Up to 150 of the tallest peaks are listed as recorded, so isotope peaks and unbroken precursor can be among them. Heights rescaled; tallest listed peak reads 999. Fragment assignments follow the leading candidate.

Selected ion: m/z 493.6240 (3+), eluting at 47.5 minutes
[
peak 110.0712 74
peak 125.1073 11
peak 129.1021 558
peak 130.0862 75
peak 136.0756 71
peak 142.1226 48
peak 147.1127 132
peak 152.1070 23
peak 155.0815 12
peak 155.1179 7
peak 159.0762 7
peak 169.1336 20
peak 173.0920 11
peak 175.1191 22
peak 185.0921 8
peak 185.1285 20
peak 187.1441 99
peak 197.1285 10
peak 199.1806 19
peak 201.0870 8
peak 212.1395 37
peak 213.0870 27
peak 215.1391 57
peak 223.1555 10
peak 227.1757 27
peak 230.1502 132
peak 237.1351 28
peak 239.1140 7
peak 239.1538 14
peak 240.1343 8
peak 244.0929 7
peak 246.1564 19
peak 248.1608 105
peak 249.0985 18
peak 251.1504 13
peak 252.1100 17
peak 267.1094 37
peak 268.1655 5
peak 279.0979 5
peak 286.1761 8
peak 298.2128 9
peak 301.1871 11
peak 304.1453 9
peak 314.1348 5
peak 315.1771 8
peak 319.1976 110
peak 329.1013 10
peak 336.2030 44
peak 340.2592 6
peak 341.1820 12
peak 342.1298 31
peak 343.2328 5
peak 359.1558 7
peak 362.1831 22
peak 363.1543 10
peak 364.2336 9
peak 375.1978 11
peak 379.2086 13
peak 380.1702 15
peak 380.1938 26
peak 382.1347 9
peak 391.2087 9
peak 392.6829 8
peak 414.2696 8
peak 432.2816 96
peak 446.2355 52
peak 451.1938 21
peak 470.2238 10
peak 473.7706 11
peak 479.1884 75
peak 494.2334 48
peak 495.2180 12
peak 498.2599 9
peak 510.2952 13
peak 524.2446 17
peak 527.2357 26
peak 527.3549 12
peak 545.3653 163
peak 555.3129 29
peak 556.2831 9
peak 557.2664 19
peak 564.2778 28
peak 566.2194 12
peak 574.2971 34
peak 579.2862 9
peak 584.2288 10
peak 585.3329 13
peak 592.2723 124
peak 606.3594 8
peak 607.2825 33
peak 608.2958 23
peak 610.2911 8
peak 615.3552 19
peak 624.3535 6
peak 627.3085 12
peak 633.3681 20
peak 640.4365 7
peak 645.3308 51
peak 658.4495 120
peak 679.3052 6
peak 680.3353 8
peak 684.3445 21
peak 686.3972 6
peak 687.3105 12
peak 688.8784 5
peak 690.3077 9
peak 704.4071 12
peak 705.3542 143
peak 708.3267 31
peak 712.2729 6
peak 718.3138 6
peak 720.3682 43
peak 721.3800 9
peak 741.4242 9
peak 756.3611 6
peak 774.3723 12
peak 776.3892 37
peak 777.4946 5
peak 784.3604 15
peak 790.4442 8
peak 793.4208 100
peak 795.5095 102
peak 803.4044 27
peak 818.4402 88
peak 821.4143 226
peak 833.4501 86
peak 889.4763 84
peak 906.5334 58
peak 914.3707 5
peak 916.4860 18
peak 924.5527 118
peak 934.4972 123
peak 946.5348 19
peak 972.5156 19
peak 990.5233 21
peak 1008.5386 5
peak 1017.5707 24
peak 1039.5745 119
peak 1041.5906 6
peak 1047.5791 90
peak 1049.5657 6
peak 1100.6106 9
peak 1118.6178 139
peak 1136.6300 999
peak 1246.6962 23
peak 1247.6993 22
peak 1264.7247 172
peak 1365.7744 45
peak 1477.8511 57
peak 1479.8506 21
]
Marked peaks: 110.0712 [imm H] | 129.1021 [y1-H2O] | 130.0862 [y1-NH3] | 147.1127 [y1] | 155.0815 [int(AT-H2O)] | 173.0920 [int(AT)] | 185.0921 [int(PD-CO)] | 185.1285 [int(IA)] | 187.1441 [a2] | 197.1285 [b2-H2O] | 199.1806 [int(II-CO)] | 213.0870 [int(PD)] | 215.1391 [b2] | 223.1555 [int(HI-CO)] | 227.1757 [int(II)] | 230.1502 [y2-H2O] | 239.1140 [int(EH-CO)] | 248.1608 [y2] | 249.0985 [int(EH-H2O)] | 251.1504 [int(HI)] | 267.1094 [int(EH)] | 268.1655 [int(IAT-H2O)] | 286.1761 [int(IAT)] | 298.2128 [int(IIA)] | 301.1871 [y3-H2O] | 319.1976 [y3] | 340.2592 [int(III)] | 341.1820 [int(KPD)] | 342.1298 [int(PDE)] | 343.2328 [b3] | 362.1831 [int(EHI-H2O)] | 364.2336 [int(HII)] | 380.1938 [int(EHI)] | 382.1347 [int(DEH)] | 414.2696 [y4-H2O] | 432.2816 [y4] | 470.2238 [int(KPDE)] | 479.1884 [int(PDEH)] | 495.2180 [int(DEHI)] | 527.3549 [y5-H2O] | 545.3653 [y5] | 555.3129 [b5] | 592.2723 [int(PDEHI)] | 624.3535 [y11-NH3 2+] | 640.4365 [y6-H2O] | 658.4495 [y6] | 705.3542 [int(PDEHII)] | 777.4946 [y7-H2O] | 793.4208 [a7] | 795.5095 [y7] | 803.4044 [b7-H2O] | 821.4143 [b7] | 906.5334 [y8-H2O] | 916.4860 [b8-H2O] | 924.5527 [y8] | 934.4972 [b8] | 1039.5745 [y9] | 1047.5791 [b9] | 1118.6178 [y10-H2O] | 1136.6300 [y10] | 1264.7247 [y11] | 1365.7744 [y12]
Best hit: LTKPDEHIIIATK
P(correct): 99%
Modified residues: none
Calculated monoisotopic mass: 1477.8504 Da
Precursor error: -0.2 ppm
Explained intensity: 73%
Bonds covered: 12 of 12
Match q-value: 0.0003
Measured neutral mass: 1477.850 Da
Order taken from the database: none

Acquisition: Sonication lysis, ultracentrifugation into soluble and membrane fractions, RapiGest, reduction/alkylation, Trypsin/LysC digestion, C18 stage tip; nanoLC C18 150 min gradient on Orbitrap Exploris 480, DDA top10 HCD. The protein sample was treated with trypsin for digestion. Instrument = Orbitrap Exploris 480.